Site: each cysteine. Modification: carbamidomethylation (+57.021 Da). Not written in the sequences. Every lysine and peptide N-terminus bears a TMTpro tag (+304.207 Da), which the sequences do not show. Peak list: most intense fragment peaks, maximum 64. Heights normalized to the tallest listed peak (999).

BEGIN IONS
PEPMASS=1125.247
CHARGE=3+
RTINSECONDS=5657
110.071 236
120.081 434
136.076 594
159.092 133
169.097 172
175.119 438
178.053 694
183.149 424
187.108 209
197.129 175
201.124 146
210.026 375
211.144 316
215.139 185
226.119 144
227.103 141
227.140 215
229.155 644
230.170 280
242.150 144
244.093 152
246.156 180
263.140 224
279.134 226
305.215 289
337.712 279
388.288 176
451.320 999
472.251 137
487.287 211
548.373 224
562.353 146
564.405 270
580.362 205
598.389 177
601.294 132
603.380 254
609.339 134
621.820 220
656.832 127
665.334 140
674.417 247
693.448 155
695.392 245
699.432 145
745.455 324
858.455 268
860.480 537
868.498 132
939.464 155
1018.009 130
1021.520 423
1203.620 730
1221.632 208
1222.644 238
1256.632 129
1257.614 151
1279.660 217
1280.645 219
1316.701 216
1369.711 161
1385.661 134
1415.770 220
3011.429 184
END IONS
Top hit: NALAADIDDIVYTSTGDISIYYDEK
How sure: 99%
Matched intensity: 37%
Organism: Mus musculus
Order not fixed by the main ion series: N1-L3, I7-D9, Y12-I18, S19-I20
Identified fragments: 451.320 = y1, 580.362 = y2, 695.392 = y3, 858.455 = y4, 1021.520 = y5, 1221.632 = y7, 603.380 = b3, 674.417 = b4, 745.455 = b5, 860.480 = b6, 1203.620 = b9, 1316.701 = b10, 1415.770 = b11, 562.353 = y2-H2O, 136.076 = imm. Y, 305.215 = cleaved tag, 1222.644 = y7 isotope

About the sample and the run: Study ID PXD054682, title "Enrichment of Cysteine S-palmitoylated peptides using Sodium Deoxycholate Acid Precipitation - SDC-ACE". The study's record names Acyrthosiphon pisum and Mus musculus. Proteins were digested with trypsin. Ions fragmented via HCD.